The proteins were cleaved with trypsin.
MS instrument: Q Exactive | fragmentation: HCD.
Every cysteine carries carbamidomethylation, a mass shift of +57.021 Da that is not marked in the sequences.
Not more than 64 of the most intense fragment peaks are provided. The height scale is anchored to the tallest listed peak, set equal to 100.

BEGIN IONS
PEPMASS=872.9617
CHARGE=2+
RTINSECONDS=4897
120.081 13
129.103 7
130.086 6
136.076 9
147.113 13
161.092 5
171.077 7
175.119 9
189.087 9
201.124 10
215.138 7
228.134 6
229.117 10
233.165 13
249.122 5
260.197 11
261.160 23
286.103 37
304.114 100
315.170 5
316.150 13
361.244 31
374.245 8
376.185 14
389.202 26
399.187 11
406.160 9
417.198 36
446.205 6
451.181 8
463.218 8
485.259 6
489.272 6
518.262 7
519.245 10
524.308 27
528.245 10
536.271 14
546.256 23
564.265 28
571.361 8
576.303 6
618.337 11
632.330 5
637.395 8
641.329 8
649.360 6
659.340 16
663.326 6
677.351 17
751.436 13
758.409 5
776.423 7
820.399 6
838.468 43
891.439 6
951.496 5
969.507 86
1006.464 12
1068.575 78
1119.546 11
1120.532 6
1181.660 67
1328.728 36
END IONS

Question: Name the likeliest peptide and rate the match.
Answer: TSDLFLVMSNLYTLK
P(correct): 99%

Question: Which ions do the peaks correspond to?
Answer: [(147.11, "y1"), (260.20, "y2"), (361.24, "y3"), (524.31, "y4"), (637.40, "y5"), (751.44, "y6"), (838.47, "y7"), (969.51, "y8"), (485.26, "y8++"), (1068.58, "y9"), (1181.66, "y10"), (1328.73, "y11"), (189.09, "b2"), (304.11, "b3"), (417.20, "b4"), (564.27, "b5"), (677.35, "b6"), (776.42, "b7"), (129.10, "y1-H2O"), (130.09, "y1-NH3"), (951.50, "y8-H2O"), (171.08, "b2-H2O"), (286.10, "b3-H2O"), (399.19, "b4-H2O"), (546.26, "b5-H2O"), (659.34, "b6-H2O"), (758.41, "b7-H2O"), (161.09, "a2"), (389.20, "a4"), (536.27, "a5"), (649.36, "a6"), (201.12, "internal DL-CO"), (215.14, "internal TL"), (228.13, "internal NL"), (229.12, "internal DL"), (233.17, "internal LF-CO"), (261.16, "internal LF"), (316.15, "internal SDL"), (374.25, "internal LFL"), (376.19, "internal DLF"), (446.21, "internal MSNL"), (463.22, "internal SDLF"), (489.27, "internal DLFL"), (120.08, "F immonium"), (136.08, "Y immonium")]
Further peaks fit a co-eluting peptide: IENQQGMLNLNEIIDASDGIMAAR, 3+, precursor 872.76. Ions: y1 175.12, y6 618.34, y8 820.40, y9 891.44, y10 1006.46, y11 1119.55